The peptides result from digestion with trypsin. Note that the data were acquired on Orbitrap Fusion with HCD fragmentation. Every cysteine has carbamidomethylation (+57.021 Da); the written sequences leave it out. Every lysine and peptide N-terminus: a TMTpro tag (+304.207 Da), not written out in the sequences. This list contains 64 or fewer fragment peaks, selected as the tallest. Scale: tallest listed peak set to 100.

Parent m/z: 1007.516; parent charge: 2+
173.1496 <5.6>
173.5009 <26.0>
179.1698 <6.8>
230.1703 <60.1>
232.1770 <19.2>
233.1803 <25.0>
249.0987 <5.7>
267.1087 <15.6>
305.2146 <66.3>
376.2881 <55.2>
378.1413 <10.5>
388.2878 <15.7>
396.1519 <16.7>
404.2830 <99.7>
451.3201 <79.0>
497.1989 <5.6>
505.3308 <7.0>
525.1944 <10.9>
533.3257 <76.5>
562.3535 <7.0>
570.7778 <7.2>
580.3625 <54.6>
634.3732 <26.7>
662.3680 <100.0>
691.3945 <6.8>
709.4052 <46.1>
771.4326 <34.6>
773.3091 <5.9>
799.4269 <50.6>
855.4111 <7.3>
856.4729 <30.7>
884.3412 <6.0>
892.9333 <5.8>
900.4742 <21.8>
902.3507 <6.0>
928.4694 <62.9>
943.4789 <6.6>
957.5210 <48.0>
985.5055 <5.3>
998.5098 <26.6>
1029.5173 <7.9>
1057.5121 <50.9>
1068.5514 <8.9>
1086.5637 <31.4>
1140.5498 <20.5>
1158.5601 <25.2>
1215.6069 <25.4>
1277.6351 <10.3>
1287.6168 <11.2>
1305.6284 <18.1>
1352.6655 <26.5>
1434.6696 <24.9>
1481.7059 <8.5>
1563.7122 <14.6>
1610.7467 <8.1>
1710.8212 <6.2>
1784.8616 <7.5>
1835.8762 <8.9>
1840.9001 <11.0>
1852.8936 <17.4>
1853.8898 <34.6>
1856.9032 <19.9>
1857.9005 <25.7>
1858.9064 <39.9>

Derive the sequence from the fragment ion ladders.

The neutral mass calculated from the precursor m/z 1007.516 and charge 2+ is 2013.017 Da.

y ions, from the C-terminus, starting at water plus a proton (19.018):
y1 451.3201: +432.3023 = K(+304.21)
y2 580.3625: +129.0424 = E
y3 709.4052: +129.0427 = E
y4 856.4729: +147.0677 = F
y5 957.5210: +101.0481 = T
y6 1086.5637: +129.0427 = E
y7 1215.6069: +129.0432 = E
y8 1352.6655: +137.0586 = H
y9 1481.7059: +129.0404 = E
y10 1610.7467: +129.0408 = E
From the final y ion to the whole peptide (MH+): 403.28 = V with the terminal +304.21

b fragments, read from the N-terminus, starting with one proton (1.007):
b1 404.2830: +403.2757 = V with the terminal +304.21
b2 533.3257: +129.0427 = E
b3 662.3680: +129.0423 = E
b4 799.4269: +137.0589 = H
b5 928.4694: +129.0425 = E
b6 1057.5121: +129.0427 = E
b7 1158.5601: +101.0480 = T
b8 1305.6284: +147.0683 = F
b9 1434.6696: +129.0412 = E
b10 1563.7122: +129.0426 = E
Beyond the last b ion, up to the whole peptide (MH+, less water): 432.30 = K(+304.21)

Answer: the peptide is VEEHEETFEEK, with calculated mass 2013.019 Da.

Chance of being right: 0.99
What each peak is: 249.0987 -> int EH-H2O | 267.1087 -> int EH | 305.2146 -> intact tag | 376.2881 -> a1 | 378.1413 -> int EEH-H2O | 396.1519 -> int EEH | 404.2830 -> b1 | 451.3201 -> y1 | 497.1989 -> int HEET | 505.3308 -> a2 | 525.1944 -> int EEHE | 533.3257 -> b2 | 562.3535 -> y2-H2O | 570.7778 -> b7-H2O^2+ | 580.3625 -> y2 | 634.3732 -> a3 | 662.3680 -> b3 | 691.3945 -> y3-H2O | 709.4052 -> y3 | 771.4326 -> a4 | 799.4269 -> b4 | 856.4729 -> y4 | 900.4742 -> a5 | 928.4694 -> b5 | 957.5210 -> y5 | 998.5098 -> prec-H2O^2+ | 1029.5173 -> a6 | 1057.5121 -> b6 | 1068.5514 -> y6-H2O | 1086.5637 -> y6 | 1140.5498 -> b7-H2O | 1158.5601 -> b7 | 1215.6069 -> y7 | 1277.6351 -> a8 | 1287.6168 -> b8-H2O | 1305.6284 -> b8 | 1352.6655 -> y8 | 1434.6696 -> b9 | 1481.7059 -> y9 | 1563.7122 -> b10 | 1610.7467 -> y10